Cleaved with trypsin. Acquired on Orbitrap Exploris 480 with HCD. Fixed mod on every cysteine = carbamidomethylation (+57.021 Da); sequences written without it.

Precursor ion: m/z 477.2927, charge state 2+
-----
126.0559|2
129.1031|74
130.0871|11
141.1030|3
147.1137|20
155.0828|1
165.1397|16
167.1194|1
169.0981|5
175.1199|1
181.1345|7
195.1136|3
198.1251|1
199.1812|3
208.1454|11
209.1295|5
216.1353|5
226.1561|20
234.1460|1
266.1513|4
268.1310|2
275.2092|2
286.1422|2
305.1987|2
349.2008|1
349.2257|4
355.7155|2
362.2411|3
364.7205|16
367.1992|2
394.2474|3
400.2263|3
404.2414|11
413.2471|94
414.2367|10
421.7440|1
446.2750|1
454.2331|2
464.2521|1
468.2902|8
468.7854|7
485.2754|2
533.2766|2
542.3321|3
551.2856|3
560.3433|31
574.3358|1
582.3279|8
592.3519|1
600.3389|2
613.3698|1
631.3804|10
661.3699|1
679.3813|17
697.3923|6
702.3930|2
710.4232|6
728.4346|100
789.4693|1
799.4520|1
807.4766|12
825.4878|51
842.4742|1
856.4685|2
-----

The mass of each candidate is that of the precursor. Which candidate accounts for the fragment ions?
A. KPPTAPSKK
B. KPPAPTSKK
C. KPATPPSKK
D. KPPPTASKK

Answer: B

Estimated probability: 0.99
Ion assignments: 129.1031 y1-H2O; 130.0871 y1-NH3; 141.1030 int PA-CO; 147.1137 y1; 167.1194 int PP-CO; 169.0981 int PA; 195.1136 int PP; 198.1251 int SK-H2O; 208.1454 b2-H2O; 209.1295 b2-NH3; 216.1353 int SK; 226.1561 b2; 266.1513 int PPA; 268.1310 int PTS-H2O; 275.2092 y2; 286.1422 int PTS; 305.1987 b3-H2O; 355.7155 y7-H2O²⁺; 362.2411 y3; 364.7205 y7²⁺; 367.1992 int PAPT; 394.2474 b4; 404.2414 b8²⁺; 413.2471 y8²⁺; 414.2367 int PTSK; 454.2331 int PAPTS; 464.2521 int PPAPT; 468.2902 prec-H2O²⁺; 468.7854 prec-NH3²⁺; 542.3321 y5-H2O; 551.2856 int PPAPTS; 560.3433 y5; 574.3358 b6-H2O; 582.3279 int PAPTSK; 592.3519 b6; 613.3698 y6-H2O; 631.3804 y6; 661.3699 b7-H2O; 679.3813 b7; 710.4232 y7-H2O; 728.4346 y7; 789.4693 b8-H2O; 807.4766 b8; 825.4878 y8